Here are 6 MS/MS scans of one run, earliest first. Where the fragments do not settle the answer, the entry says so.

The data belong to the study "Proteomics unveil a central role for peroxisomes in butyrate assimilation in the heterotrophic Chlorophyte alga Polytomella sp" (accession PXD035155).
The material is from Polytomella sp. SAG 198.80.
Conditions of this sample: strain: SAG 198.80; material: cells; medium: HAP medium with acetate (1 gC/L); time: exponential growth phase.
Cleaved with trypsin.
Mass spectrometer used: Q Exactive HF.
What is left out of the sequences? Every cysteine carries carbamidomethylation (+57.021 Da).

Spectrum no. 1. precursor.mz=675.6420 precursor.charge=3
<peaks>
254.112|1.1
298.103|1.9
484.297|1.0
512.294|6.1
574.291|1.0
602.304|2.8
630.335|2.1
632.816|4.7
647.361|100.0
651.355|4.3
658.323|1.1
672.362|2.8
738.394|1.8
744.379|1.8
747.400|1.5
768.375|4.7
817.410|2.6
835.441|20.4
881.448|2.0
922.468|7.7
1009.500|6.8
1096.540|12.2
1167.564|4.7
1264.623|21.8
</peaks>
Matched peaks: 651.355 (y5), 738.394 (y6 +S), 835.441 (y7 +P), 922.468 (y8 +S), 1009.500 (y9 +S), 1096.540 (y10 +S), 1167.564 (y11 +A), 1264.623 (y12 +P), 632.816 (y12^2+), 768.375 (y15^2+ +PSS), 298.103 (b3-H2O)
Suggested sequence: EADSSPSSPASSSPSPEHLR
Match probability: 90%
Modified residues: none; Theoretical neutral mass: 2023.9083 Da; Error: -2.0 ppm; Cleavages seen: 9 of 19; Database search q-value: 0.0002

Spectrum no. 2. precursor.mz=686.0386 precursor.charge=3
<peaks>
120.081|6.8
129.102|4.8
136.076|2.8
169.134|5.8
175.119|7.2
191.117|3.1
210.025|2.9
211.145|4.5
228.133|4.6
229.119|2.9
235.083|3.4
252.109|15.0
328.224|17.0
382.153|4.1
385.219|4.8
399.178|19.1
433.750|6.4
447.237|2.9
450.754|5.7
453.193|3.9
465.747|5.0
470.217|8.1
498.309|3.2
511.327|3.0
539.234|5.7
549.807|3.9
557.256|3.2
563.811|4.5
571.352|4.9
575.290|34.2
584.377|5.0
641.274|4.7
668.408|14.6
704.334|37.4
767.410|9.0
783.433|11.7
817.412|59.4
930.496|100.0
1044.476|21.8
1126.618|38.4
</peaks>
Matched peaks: 175.119 (y1 +R), 447.237 (y4 +ANS), 575.290 (y6 +GA), 704.334 (y7 +E), 817.412 (y8 +L), 930.496 (b8), 465.747 (b8^2+), 1126.618 (b10 +PV), 563.811 (b10^2+), 211.145 (b2-NH3), 120.081 (imm F)
Suggested sequence: VKHFATVM[Oxidation]PVLLEGAANSR
Match probability: 90%
Modified residues: oxidation on M8; Theoretical neutral mass: 2055.0935 Da; Error: +0.2 ppm; Cleavages seen: 7 of 18; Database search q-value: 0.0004

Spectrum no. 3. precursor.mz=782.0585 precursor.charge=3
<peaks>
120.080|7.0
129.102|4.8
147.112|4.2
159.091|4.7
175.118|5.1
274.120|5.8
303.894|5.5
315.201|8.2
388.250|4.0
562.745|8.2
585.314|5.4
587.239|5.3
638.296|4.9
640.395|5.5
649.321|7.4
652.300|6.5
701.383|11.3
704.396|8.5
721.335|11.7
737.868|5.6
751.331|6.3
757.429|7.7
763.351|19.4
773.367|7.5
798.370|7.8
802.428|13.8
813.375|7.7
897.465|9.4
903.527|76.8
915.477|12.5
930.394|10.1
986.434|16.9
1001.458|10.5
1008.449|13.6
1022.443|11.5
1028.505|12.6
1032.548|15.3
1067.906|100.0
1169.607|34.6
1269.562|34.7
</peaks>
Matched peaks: 147.112 (y1 +K), 388.250 (y4 +VAA), 903.527 (y9), 585.314 (y11^2+ +HE), 274.120 (b2 +IC), 721.335 (b12^2+), 798.370 (b14^2+ +PG), 1028.505 (b18^2+), 129.102 (y1-H2O), 120.080 (imm F)
Suggested sequence: ICNQQFAEAIHEPGLTFVAAK
Match probability: 90%
Modified residues: only the fixed ones; Theoretical neutral mass: 2343.1682 Da; Error: -6.2 ppm; Cleavages seen: 7 of 20; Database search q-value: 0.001

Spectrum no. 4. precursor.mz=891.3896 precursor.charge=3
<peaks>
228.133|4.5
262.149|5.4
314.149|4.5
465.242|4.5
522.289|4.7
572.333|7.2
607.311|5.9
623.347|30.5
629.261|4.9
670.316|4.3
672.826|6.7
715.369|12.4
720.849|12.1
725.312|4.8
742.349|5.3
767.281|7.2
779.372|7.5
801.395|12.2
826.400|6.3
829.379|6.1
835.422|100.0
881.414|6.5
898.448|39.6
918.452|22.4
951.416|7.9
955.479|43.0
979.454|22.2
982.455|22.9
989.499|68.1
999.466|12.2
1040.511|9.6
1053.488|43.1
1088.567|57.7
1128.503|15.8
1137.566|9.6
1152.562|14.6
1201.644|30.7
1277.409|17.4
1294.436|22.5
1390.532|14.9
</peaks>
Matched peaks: 262.149 (y2 +SR), 623.347 (y5 +TFL), 835.422 (y7 +PD), 982.455 (y8 +M[Oxidation]), 1053.488 (y9 +A), 1152.562 (y10 +V), 1294.436 (b14), 989.499 (y9-CH4SO), 1088.567 (y10-CH4SO), 1201.644 (y11-CH4SO), 1277.409 (b14-NH3)
Suggested sequence: GACGCESNTGDGAGILVAM[Oxidation]PDTFLSR
Match probability: 90%
Modified residues: oxidation on M19; Theoretical neutral mass: 2671.1676 Da; Error: -7.7 ppm; Cleavages seen: 7 of 25; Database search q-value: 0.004

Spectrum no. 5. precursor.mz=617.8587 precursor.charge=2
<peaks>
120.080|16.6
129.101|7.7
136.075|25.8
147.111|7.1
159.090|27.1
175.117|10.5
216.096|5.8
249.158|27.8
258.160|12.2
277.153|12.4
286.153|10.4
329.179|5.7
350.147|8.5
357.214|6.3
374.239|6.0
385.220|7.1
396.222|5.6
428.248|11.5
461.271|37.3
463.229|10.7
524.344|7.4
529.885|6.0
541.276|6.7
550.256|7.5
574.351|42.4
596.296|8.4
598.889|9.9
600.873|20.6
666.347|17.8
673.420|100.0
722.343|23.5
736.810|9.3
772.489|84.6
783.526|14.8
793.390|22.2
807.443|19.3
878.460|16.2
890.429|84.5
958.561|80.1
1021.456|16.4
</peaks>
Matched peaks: 147.111 (y1 +K), 374.239 (y3 +QV), 461.271 (y4 +S), 574.351 (y5 +I), 673.420 (y6 +V), 772.489 (y7 +V), 958.561 (y8 +W), 277.153 (b2 +LY), 463.229 (b3 +W), 129.101 (y1-H2O), 357.214 (y3-NH3), 249.158 (a2), 216.096 (internal SQ), 258.160 (internal WV-CO), 286.153 (internal WV), 329.179 (internal ISQ), 350.147 (internal YW), 385.220 (internal WVV), 428.248 (internal VISQ), 136.075 (imm Y), 159.090 (imm W)
Suggested sequence: LYWVVISQVK
Match probability: 99%
Modified residues: none; Theoretical neutral mass: 1233.7121 Da; Error: -7.5 ppm; Cleavages seen: 7 of 9; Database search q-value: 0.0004

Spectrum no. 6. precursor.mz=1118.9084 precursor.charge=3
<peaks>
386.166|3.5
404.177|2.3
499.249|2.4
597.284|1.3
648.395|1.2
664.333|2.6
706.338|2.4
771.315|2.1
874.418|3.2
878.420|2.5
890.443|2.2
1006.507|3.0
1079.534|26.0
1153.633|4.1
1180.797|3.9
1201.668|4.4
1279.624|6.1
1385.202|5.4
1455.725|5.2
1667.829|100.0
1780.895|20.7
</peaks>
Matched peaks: 706.338 (y6), 1079.534 (y9 +PYI), 1455.725 (y12 +FTK), 1667.829 (y14 +PD), 1780.895 (y15 +L), 404.177 (b4), 386.166 (b4-H2O), 499.249 (b5-H2O)
Suggested sequence: STNTIAPIYETGVNLLPDFTKPYITTAEER
Match probability: 60%